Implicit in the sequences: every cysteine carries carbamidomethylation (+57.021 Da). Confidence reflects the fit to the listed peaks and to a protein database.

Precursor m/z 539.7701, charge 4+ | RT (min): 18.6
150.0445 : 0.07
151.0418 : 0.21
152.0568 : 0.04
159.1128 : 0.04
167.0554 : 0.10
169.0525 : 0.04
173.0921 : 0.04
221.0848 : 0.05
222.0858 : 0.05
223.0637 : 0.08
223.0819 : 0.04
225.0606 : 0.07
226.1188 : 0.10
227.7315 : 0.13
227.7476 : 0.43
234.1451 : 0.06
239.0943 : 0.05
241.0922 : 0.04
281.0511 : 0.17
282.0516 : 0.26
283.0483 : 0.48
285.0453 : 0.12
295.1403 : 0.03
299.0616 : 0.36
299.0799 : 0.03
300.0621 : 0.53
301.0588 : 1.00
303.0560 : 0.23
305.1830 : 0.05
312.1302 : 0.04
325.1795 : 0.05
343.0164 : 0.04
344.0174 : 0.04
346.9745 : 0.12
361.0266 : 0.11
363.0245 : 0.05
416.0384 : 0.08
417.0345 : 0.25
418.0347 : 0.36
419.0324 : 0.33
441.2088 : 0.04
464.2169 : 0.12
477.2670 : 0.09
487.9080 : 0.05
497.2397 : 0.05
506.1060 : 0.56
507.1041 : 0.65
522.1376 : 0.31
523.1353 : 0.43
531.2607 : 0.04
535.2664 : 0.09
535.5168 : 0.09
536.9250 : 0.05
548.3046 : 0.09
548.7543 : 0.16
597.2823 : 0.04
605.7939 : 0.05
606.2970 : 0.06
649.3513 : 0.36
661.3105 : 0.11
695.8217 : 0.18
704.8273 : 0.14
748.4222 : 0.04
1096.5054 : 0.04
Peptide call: SSHGSSKPQEAPQSVTATAASK [0.90]
Precursor mass error: +0.3 ppm | Share of listed intensity explained: 17% | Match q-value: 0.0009 | Precursor neutral mass: 2155.051 Da
Assignments: 649.3513 y7, 695.8217 b14-H2O²⁺, 548.7543 b11²⁺, 704.8273 b14²⁺, 661.3105 b13²⁺, 477.2670 y5, 548.3046 y6, 535.5168 precursor-NH3⁴⁺, 535.2664 precursor-H2O⁴⁺, 234.1451 y2, 536.9250 b16³⁺, 305.1830 y3, 325.1795 y7²⁺, 1096.5054 b11, 441.2088 b13³⁺, 597.2823 b12²⁺, 312.1302 b3, 748.4222 y8

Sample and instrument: Digestion was done with trypsin. Peptide fragmentation: HCD.